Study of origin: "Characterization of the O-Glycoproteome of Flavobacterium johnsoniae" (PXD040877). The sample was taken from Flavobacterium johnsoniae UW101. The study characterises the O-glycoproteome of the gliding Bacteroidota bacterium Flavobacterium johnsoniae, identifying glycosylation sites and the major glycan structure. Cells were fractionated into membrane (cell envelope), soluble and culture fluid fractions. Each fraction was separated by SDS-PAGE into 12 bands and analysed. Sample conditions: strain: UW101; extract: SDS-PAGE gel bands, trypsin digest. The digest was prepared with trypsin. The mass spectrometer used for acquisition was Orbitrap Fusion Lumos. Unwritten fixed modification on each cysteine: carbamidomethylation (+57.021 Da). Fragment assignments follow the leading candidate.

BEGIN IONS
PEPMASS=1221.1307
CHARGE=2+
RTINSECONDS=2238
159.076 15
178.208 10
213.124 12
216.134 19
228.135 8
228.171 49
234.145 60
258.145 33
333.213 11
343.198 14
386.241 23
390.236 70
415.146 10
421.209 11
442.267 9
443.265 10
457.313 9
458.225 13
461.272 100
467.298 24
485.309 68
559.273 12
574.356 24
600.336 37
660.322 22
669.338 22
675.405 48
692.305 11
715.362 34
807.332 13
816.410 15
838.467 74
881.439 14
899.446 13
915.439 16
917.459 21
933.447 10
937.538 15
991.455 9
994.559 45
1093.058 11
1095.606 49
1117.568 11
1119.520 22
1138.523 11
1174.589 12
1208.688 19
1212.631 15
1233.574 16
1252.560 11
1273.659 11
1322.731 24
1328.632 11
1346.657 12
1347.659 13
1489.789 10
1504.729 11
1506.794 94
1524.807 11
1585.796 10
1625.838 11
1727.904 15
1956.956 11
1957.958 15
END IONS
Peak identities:
159.076  b_2
216.134  y_2-H2O
228.135  internal NL
228.171  internal VK
234.145  y_2
258.145  b_3
333.213  y_3
343.198  internal KVD
386.241  b_4
390.236  y_4
421.209  internal TGVY
442.267  internal VKVD
443.265  y_5-H2O
457.313  a_5
458.225  internal KVDD
461.272  y_5
467.298  b_5-H2O
485.309  b_5
574.356  y_6
600.336  b_6
675.405  y_7
715.362  b_7
816.410  b_8
838.467  y_8
899.446  b_9-H2O
917.459  b_9
937.538  y_9
994.559  y_10
1095.606  y_11
1208.688  y_12
1233.574  b_11
1322.731  y_13
1346.657  b_12
1347.659  b_12 13C
1504.729  b_14
1506.794  y_14-H2O
1524.807  y_14
1585.796  b_15-H2O
1956.956  y_18
1957.958  y_18 13C
Top hit: SAVKVDDTTW(+15.99)NLTGVYTIAGVSK
How sure: 90%
Modifications: oxidation on W10; Elemental formula: C108H173N27O37; Calculated monoisotopic mass: 2440.2486 Da; Bond coverage: 20 of 22; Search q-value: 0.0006; Source protein: Lipid/polyisoprenoid-binding YceI-like domain-containing protein (Fjoh_1781, A5FJ05); Stretches of unproven order: S1-A2, S22-K23